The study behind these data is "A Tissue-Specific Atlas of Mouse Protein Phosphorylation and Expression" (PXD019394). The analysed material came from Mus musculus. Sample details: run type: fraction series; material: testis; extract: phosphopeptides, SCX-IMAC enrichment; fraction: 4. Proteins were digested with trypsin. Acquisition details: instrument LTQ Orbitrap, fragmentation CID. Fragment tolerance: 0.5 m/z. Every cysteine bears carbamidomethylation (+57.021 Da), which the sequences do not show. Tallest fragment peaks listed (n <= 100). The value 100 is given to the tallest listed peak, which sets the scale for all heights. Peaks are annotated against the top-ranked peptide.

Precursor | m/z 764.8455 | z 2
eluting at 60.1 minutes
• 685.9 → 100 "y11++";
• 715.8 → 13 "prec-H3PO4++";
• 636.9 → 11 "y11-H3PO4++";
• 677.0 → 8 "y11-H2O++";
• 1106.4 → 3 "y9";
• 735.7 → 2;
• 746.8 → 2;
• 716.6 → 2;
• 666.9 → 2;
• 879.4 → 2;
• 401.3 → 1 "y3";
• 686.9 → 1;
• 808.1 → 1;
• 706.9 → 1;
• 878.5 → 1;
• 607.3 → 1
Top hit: SAPS(ph)PMNFTDLLR - 0.98
PTMs: phosphorylation on S4; Elemental formula: C63H102N17O23PS; Calculated monoisotopic mass: 1527.6793 Da; Precursor mass error: -1.9 ppm; Bonds covered: 3 of 12; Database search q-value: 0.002; Taxon: Mus musculus